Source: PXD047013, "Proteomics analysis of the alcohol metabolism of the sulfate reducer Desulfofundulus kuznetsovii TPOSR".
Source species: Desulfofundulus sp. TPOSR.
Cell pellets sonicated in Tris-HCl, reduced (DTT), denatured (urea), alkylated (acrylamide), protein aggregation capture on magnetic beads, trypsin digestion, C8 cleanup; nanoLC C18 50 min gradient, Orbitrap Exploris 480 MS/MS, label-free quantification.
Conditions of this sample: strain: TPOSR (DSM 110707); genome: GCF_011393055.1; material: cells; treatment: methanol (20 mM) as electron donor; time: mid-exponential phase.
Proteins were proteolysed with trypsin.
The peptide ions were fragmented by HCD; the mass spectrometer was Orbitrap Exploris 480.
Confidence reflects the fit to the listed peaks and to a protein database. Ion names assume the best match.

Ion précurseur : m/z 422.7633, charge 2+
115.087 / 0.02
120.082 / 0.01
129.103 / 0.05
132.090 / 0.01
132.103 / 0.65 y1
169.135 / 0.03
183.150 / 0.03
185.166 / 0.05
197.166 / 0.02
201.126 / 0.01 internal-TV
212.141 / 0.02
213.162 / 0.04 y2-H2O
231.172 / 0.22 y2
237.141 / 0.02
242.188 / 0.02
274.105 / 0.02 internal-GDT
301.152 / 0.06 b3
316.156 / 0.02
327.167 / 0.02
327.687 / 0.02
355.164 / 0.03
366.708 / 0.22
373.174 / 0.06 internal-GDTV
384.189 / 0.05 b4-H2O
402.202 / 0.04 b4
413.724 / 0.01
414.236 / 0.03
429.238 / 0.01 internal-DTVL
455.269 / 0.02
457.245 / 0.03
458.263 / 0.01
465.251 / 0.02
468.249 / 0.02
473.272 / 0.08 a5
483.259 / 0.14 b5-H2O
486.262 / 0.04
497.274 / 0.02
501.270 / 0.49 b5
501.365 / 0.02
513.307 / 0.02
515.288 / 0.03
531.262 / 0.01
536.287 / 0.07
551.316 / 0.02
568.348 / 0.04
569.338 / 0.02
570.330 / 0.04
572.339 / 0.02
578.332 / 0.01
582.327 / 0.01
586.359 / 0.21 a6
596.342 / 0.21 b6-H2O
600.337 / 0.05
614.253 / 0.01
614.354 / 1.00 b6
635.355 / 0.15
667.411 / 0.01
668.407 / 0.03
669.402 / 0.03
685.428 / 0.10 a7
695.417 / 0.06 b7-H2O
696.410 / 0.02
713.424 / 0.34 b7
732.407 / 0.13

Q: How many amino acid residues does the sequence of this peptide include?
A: Residues: 8.

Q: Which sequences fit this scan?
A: KGDTVLVL [0.90]; KGDTVLVI [0.05]
These differ only by I and L, which have the same mass.

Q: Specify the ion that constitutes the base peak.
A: For m/z 614.354, the assignment is b6: the first 6 residues (KGDTVL), charge 1+.